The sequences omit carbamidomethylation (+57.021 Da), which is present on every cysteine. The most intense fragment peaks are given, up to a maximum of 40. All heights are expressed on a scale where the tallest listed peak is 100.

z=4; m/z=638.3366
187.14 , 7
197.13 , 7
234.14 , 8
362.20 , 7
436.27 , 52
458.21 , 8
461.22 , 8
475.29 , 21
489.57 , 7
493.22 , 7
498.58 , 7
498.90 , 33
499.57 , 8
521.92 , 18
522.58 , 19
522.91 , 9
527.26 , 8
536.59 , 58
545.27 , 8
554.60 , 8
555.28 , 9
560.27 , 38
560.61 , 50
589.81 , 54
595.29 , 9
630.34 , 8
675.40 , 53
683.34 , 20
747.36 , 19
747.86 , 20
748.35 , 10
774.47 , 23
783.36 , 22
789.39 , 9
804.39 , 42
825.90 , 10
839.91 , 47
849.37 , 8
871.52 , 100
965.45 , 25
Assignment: IPQNPSPHTHQQQNAPVTVIQSK with an M+1 precursor 0.90
PTMs: none | Molecular formula: C110H177N35O35 | Calculated mass: 2548.3146 Da | Explained intensity: 66% | Bond coverage: 10 of 22 | Species: Homo sapiens | Order taken from the database: I1-H10, T18-V19, S22-K23
Peaks accounted for: 871.52: y8; 536.59: b14 3+; 675.40: y6; 436.27: y8 2+; 560.61: b15 3+ M+1; 839.91: b15 2+; 804.39: b14 2+; 560.27: b15 3+; 774.47: y7; 475.29: y4; 683.34: b12 2+; 747.86: b13 2+ M+1; 747.36: b13 2+; 555.28: b10 2+; 234.14: y2; 197.13: internal PV; 362.20: y3; 498.58: b13 3+

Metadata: Organism of origin: Homo sapiens. Experimental condition: strain: U2OS; treatment: untreated; time: 0 h; extract: His10-SUMO-2 conjugate purification (denaturing). The protease used was trypsin. Fragmentation | HCD.